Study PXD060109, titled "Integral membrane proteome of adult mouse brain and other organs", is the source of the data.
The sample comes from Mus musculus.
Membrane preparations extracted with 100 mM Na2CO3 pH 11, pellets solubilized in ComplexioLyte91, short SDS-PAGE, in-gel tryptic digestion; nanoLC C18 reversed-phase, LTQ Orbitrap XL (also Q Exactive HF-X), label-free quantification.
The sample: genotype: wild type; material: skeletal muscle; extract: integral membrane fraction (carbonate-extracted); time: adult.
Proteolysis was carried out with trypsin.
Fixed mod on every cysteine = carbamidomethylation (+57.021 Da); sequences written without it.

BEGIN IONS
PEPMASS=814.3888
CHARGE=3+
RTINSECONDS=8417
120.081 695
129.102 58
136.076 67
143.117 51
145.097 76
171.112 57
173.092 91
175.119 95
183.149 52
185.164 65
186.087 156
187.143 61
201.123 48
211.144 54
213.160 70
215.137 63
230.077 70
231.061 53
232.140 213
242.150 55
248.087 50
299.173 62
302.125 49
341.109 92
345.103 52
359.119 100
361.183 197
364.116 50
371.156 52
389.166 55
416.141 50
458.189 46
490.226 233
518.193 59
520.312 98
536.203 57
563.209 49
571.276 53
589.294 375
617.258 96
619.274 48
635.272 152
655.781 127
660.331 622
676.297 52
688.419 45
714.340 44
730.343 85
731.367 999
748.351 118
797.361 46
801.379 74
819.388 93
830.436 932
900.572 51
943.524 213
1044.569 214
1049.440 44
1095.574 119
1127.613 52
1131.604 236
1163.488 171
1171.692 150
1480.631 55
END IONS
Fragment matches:
m/z 120.081: F immonium
m/z 143.117: VA-28 internal
m/z 145.097: a2
m/z 171.112: VA internal
m/z 173.092: b2
m/z 175.119: y1
m/z 185.164: VL-28 internal
m/z 187.143: TI-28 internal
m/z 213.160: VL internal
m/z 215.137: TI internal
m/z 230.077: DN internal
m/z 231.061: DD internal
m/z 232.140: y2
m/z 242.150: VAA internal
m/z 345.103: DDN internal
m/z 361.183: y3
m/z 364.116: SEM(ox) internal
m/z 371.156: b4-18
m/z 389.166: b4
m/z 416.141: ADDN internal
m/z 490.226: y4
m/z 518.193: b5-18
m/z 536.203: b5
m/z 589.294: y5
m/z 617.258: b6-18
m/z 635.272: b6
m/z 660.331: y6
m/z 714.340: y7-17
m/z 730.343: b7-18
m/z 731.367: y7
m/z 748.351: b7
m/z 801.379: b8-18
m/z 819.388: b8
m/z 830.436: y8
m/z 943.524: y9
m/z 1044.569: y10
m/z 1049.440: b10
m/z 1131.604: y11
m/z 1163.488: b11
m/z 1480.631: b14-18
Call: TASEM(ox)VLADDNFSTIVAAVEEGR, 99%
Formula: C102H165N27O40S
Calculated mass: 2440.1428 Da
Error: +0.7 ppm
Share of listed intensity explained: 80%
Cleavages seen: 19 of 22
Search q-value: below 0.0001
Observed mass: 2440.145 Da
Residues the ladder does not order: T1-A2, S3-E4